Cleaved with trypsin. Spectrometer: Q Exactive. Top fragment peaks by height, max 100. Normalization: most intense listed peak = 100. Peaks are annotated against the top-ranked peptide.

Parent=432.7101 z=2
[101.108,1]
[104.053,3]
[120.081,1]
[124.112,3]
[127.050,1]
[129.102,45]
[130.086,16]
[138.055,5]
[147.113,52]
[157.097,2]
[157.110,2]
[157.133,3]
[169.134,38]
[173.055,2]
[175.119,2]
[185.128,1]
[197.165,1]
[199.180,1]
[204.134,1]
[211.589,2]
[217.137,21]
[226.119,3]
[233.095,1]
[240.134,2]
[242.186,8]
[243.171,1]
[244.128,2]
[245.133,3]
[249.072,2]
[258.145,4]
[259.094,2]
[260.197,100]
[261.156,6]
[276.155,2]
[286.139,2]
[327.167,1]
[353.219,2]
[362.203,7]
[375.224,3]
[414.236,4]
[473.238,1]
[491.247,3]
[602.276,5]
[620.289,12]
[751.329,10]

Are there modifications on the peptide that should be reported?
No, nothing to report.

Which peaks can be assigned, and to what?
147.11  y1+ +K
261.16  y2+ +N
362.20  y3+ +T
491.25  y4+ +E
620.29  y5+ +E
751.33  y6+ +M
245.13  b2+ +LM
129.10  y1-H2O+
130.09  y1-NH3+
244.13  y2-NH3+
473.24  y4-H2O+
602.28  y5-H2O+
217.14  a2+
101.11  immonium K
104.05  immonium M

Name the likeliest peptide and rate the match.
LMEETNK (99%)

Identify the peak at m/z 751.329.
m/z 751.329 is assigned as y6+, that is, the last 6 residues (MEETNK), charge 1+.